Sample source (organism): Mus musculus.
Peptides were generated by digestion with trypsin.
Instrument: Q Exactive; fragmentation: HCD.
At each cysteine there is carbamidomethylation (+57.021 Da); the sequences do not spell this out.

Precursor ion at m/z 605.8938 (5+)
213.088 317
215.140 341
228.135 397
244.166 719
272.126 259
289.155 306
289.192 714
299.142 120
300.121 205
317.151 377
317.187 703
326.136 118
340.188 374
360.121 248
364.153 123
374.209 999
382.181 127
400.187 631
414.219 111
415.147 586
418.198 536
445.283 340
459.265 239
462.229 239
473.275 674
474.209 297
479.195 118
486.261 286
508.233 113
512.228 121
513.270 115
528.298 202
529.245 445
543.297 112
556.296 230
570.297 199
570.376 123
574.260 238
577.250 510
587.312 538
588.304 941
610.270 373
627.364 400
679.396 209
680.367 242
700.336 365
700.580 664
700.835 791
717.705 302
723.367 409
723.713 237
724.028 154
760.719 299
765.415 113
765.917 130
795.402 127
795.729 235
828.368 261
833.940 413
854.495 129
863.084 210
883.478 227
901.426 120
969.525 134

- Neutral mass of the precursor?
  Using (m/z − 1.00728) × 5, the mass is 3024.433 Da.

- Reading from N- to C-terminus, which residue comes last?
  Lysine (K)

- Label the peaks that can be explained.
  244.166 y2 | 528.298 y4 | 627.364 y5 | 854.495 y7 | 969.525 y8 | 679.396 y11(2+) | 765.415 y13(2+) | 833.940 y14(2+) | 556.296 y14(3+) | 883.478 y15(2+) | 680.367 y17(3+) | 723.367 y18(3+) | 795.402 y20(3+) | 228.135 b2 | 765.917 y13(2+)+i

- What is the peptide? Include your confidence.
  NLPDSDSEECLVHGDFKLDNIVFHPK
Confidence: 99%

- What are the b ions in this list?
  b2.